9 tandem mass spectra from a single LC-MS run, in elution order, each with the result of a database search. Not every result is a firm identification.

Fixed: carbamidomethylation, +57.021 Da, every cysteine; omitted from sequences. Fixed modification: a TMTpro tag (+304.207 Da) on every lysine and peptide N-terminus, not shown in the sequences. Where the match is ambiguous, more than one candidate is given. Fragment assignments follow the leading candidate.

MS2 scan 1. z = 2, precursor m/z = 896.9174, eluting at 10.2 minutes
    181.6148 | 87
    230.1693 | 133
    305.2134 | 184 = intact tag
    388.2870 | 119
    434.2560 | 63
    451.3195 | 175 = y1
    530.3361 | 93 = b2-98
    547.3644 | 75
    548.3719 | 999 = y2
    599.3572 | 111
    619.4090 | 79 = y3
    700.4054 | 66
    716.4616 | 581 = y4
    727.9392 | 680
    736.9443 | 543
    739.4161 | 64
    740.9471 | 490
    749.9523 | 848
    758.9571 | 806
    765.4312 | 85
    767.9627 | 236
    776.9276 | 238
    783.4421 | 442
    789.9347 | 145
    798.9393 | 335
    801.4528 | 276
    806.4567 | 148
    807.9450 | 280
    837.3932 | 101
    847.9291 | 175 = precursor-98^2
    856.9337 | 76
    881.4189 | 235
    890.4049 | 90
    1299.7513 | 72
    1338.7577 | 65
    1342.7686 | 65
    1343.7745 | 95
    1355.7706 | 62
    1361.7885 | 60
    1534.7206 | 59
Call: S[Phospho]RS[Phospho]TT[Phospho]PAPK
Confidence: 0.45
Lower-ranked matches: S[Phospho]RST[Phospho]T[Phospho]PAPK (0.25); S[Phospho]RS[Phospho]T[Phospho]TPAPK (0.15); SRS[Phospho]T[Phospho]T[Phospho]PAPK (0.10)
The fragments leave the site open.

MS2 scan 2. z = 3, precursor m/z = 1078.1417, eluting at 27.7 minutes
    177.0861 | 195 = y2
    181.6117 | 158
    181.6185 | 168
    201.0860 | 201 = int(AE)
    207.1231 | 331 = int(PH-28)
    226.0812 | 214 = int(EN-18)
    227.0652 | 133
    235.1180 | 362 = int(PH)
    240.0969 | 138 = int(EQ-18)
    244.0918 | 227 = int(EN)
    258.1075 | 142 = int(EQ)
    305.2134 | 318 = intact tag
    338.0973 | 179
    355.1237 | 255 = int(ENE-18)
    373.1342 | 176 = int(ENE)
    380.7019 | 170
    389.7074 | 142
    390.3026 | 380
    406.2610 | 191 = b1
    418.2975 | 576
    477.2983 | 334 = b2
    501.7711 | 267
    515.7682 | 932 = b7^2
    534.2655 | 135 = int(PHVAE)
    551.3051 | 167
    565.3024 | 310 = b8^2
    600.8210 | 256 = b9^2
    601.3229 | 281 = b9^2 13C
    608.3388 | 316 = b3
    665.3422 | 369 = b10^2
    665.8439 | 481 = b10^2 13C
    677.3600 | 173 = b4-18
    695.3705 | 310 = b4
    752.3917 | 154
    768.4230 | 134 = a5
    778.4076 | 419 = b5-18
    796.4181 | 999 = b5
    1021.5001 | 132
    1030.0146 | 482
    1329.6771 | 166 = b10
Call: TAMSTPHVAEPAENEQDEQDENGAEASA
Confidence: 0.90
Lower-ranked matches: none found
Calculated monoisotopic mass: 3231.4071 Da
Peptide ends: one end was not made by the enzyme

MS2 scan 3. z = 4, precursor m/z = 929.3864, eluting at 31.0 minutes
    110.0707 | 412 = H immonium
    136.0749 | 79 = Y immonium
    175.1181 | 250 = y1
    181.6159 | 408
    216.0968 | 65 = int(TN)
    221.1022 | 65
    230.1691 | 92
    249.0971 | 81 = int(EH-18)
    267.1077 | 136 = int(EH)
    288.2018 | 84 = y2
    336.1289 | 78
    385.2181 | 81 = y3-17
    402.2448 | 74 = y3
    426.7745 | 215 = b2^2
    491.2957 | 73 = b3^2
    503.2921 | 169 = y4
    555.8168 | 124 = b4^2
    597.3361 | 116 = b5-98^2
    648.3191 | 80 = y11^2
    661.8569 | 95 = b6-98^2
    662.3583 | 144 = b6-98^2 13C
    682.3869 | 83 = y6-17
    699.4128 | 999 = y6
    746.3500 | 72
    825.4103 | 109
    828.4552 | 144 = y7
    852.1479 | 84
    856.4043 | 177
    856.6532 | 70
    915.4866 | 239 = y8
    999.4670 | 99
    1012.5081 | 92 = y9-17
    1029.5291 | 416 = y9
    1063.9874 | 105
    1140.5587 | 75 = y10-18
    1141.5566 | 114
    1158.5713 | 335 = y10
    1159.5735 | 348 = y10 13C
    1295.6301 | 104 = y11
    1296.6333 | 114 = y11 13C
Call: KDEET[Phospho]EES[Phospho]EYDS[Phospho]EHENSEPVTNIR
Confidence: 0.45
Lower-ranked matches: KDEET[Phospho]EESEY[Phospho]DS[Phospho]EHENSEPVTNIR (0.25); KDEET[Phospho]EES[Phospho]EY[Phospho]DSEHENSEPVTNIR (0.25)
The fragments leave the site open.

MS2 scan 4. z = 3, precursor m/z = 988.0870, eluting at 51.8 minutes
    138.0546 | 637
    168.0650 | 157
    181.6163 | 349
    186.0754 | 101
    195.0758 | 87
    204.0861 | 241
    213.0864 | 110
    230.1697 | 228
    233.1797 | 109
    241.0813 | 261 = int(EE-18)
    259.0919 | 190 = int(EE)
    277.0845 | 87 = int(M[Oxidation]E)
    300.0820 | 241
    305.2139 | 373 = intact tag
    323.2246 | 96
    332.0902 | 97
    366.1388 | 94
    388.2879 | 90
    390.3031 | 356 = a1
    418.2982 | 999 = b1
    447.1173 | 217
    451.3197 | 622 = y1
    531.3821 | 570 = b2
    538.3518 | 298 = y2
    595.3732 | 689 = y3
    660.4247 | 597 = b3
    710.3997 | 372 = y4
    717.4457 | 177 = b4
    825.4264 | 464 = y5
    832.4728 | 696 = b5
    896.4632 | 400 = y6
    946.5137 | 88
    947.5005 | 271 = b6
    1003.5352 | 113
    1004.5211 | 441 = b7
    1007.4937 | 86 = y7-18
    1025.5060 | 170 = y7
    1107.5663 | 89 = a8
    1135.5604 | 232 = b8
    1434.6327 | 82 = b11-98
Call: ILEGDN[Deamidated]GMDS[Phospho]DM[Oxidation]EEEADDGSK
Confidence: 0.90
Lower-ranked matches: none found
Calculated monoisotopic mass: 2961.2278 Da

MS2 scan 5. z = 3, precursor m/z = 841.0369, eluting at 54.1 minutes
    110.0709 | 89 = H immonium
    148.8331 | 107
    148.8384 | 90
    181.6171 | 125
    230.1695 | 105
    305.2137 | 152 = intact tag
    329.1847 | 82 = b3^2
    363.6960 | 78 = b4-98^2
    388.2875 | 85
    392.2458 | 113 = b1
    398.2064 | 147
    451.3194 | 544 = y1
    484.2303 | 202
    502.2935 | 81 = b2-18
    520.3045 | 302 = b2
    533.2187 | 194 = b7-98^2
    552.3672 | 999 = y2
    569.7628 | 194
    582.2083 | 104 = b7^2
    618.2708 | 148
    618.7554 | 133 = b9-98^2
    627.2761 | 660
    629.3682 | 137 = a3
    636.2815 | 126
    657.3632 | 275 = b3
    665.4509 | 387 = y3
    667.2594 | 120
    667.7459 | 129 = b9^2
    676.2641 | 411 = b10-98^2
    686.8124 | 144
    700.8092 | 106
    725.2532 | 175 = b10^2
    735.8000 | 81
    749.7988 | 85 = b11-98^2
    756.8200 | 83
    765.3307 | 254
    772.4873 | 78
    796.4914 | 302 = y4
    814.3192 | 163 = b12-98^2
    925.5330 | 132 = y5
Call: SQHS[Phospho]S[Phospho]GN[Deamidated]GNDFEMITK
Confidence: 0.90
Lower-ranked matches: none found
Calculated monoisotopic mass: 2520.0890 Da

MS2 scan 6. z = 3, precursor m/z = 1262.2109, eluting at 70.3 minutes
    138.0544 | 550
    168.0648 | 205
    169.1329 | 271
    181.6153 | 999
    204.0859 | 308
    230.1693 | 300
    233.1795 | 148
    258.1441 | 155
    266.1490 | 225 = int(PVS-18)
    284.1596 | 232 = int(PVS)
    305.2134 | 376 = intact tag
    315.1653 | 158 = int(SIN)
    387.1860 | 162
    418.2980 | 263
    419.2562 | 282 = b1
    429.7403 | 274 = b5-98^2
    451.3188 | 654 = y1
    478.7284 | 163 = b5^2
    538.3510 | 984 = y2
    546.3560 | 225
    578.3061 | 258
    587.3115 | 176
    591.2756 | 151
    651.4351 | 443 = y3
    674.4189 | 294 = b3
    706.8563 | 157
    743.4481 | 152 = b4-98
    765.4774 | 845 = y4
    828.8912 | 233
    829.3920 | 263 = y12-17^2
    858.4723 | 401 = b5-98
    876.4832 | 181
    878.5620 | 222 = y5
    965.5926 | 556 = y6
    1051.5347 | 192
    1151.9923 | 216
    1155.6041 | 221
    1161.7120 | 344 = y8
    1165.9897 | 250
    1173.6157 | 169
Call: NVRS[Phospho]DIS[Phospho]DQEEDEES[Phospho]EGCPVSINLSK
Confidence: 0.45
Lower-ranked matches: NVRS[Phospho]DISDQEEDEES[Phospho]EGCPVS[Phospho]INLSK (0.10)
The fragments leave the site open.

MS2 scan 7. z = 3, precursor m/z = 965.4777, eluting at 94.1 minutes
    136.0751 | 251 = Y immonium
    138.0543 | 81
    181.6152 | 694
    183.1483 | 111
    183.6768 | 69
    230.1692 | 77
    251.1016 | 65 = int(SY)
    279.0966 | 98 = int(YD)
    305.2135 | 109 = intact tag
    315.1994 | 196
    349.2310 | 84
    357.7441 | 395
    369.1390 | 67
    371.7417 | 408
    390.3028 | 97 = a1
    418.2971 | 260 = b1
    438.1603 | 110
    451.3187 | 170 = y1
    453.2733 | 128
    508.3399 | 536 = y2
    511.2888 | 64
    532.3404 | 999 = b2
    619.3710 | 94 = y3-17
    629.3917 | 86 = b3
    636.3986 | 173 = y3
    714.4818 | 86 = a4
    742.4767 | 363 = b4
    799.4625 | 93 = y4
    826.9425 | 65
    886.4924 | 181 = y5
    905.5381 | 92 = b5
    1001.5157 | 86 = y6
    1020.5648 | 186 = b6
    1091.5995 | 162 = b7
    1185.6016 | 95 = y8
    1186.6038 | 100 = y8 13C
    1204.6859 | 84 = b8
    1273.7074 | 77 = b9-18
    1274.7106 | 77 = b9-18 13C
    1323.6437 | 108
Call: INPIYDALSYSS[Phospho]PSDSYQGK as its M+1 isotope
Confidence: 0.55
Lower-ranked matches: INPIYDALS[Phospho]YSSPSDSYQGK as its M+1 isotope (0.20); INPIYDALSYS[Phospho]SPSDSYQGK as its M+1 isotope (0.15); INPIYDALSY[Phospho]SSPSDSYQGK as its M+1 isotope (0.05)
The fragments leave the site open.

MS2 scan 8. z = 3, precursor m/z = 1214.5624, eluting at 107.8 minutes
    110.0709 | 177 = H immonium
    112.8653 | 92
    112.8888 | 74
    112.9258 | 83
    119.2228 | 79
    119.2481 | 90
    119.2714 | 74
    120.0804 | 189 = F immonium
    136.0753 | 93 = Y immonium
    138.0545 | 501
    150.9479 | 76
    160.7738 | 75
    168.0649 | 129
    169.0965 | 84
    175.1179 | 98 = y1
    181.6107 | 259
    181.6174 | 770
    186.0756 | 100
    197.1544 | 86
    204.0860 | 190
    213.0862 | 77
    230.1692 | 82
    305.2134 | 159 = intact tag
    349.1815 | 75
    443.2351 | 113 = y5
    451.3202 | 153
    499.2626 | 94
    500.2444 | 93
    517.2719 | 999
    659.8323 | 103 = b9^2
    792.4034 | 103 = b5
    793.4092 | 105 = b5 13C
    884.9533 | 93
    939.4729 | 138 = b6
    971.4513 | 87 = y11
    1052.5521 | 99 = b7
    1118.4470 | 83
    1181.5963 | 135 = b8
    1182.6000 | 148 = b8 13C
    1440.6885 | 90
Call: DSLGDFIEHY[Phospho]AQ[Deamidated]LGPSSPEQLAAGAEEGGGPR as its M+1 isotope
Confidence: 0.40
Lower-ranked matches: DSLGDFIEHY[Phospho]AQLGPSSPEQ[Deamidated]LAAGAEEGGGPR as its M+1 isotope (0.35); DSLGDFIEHY[Phospho]AQLGPSSPEQLAAGAEEGGGPR as its M+2 isotope (0.05); DSLGDFIEHYAQLGPSS[Phospho]PEQLAAGAEEGGGPR as its M+2 isotope (0.05)

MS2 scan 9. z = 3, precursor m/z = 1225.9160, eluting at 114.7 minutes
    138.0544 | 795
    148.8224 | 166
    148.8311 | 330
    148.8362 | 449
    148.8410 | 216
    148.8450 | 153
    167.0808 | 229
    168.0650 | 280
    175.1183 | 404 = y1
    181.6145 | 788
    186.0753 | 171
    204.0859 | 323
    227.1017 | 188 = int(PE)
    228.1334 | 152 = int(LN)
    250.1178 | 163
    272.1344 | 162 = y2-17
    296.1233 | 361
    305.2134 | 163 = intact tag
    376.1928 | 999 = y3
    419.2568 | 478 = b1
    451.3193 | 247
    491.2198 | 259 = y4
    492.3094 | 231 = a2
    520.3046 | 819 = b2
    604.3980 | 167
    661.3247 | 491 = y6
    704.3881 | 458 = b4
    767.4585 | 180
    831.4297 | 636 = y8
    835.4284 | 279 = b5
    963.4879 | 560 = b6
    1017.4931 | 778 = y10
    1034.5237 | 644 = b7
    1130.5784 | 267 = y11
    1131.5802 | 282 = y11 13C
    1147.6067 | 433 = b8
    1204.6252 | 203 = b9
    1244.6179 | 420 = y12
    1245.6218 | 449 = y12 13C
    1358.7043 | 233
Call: NTPSMQALGES[Phospho]PESSSSELLNLGEGLGLDSNR as its M+2 isotope
Confidence: 0.75
Lower-ranked matches: NTPSMQALGESPES[Phospho]SSSELLNLGEGLGLDSNR as its M+2 isotope (0.05); NTPSMQALGESPESS[Phospho]SSELLNLGEGLGLDSNR as its M+2 isotope (0.05); NTPSMQALGESPESSS[Phospho]SELLNLGEGLGLDSNR as its M+2 isotope (0.05)
The fragments leave the site open.

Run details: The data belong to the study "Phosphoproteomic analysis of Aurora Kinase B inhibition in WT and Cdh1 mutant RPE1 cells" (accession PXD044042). The biological source of the sample is Homo sapiens. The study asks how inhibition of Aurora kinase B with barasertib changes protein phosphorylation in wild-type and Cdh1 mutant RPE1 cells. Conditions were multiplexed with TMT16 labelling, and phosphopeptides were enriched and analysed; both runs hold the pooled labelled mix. Recorded for this sample: strain: RPE1; material: cells; tmt mix: wild type and Cdh1 mutant, barasertib and untreated. Protease: trypsin. Acquisition: HCD on Orbitrap Eclipse.